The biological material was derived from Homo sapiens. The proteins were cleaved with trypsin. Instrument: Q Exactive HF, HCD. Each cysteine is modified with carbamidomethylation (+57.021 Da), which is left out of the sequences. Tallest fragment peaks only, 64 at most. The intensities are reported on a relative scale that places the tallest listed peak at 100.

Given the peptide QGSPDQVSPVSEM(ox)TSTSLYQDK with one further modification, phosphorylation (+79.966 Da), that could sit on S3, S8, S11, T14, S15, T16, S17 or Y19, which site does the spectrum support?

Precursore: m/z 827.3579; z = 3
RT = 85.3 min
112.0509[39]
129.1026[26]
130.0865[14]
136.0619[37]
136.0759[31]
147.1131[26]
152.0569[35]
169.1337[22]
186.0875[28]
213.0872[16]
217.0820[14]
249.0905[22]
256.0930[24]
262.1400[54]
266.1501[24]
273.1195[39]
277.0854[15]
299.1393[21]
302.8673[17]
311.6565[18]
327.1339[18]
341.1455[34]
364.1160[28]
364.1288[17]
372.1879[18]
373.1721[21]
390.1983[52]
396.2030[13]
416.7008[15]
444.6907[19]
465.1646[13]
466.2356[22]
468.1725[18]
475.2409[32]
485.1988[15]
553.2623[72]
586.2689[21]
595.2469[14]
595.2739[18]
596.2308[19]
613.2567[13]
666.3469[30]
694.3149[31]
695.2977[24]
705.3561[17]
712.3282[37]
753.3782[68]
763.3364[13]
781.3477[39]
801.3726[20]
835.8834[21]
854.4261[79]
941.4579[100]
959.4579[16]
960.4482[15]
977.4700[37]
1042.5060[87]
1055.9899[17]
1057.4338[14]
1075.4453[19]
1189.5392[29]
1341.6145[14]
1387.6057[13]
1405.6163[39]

The modification is assigned to S8: QGSPDQVS(ph)PVSEM(ox)TSTSLYQDK. The observation of y(14)^2 at 801.3726, b(10) at 1075.4453 and y(12) at 1405.6163 is consistent with S8 and inconsistent with S11. The assignment to S8 agrees with b(3) at 273.1195, b(5) at 485.1988 and b(7) at 712.3282, while the assignment to S3 does not. What is seen for y(9) at 1042.5060, y(10) at 1189.5392 and y(12) at 1405.6163 fits S8 and does not fit T14.

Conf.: firm
Matched peaks:
129.1026 → y(1)-18
130.0865 → y(1)-17
136.0759 → imm(Y)
147.1131 → y(1)
186.0875 → b(2)
213.0872 → int(PD)
217.0820 → int(SE)
249.0905 → int(M(ox)T)
256.0930 → b(3)-17
262.1400 → y(2)
273.1195 → b(3)
277.0854 → int(EM(ox))
341.1455 → int(PDQ)
364.1160 → int(SEM(ox))
364.1288 → int(VS(ph)P)
372.1879 → y(3)-18
373.1721 → y(3)-17
390.1983 → y(3)
465.1646 → int(SEM(ox)T)
468.1725 → b(5)-17
485.1988 → b(5)
553.2623 → y(4)
586.2689 → y(10)-18^2
595.2469 → b(6)-18
595.2739 → y(10)^2
596.2308 → b(6)-17
613.2567 → b(6)
666.3469 → y(5)
694.3149 → b(7)-18
695.2977 → b(7)-17
712.3282 → b(7)
753.3782 → y(6)
781.3477 → b(8)-98
801.3726 → y(14)^2
835.8834 → y(15)-98^2
854.4261 → y(7)
941.4579 → y(8)
977.4700 → b(10)-98
1042.5060 → y(9)
1057.4338 → b(10)-18
1075.4453 → b(10)
1189.5392 → y(10)
1341.6145 → y(12)-64
1387.6057 → y(12)-18
1405.6163 → y(12)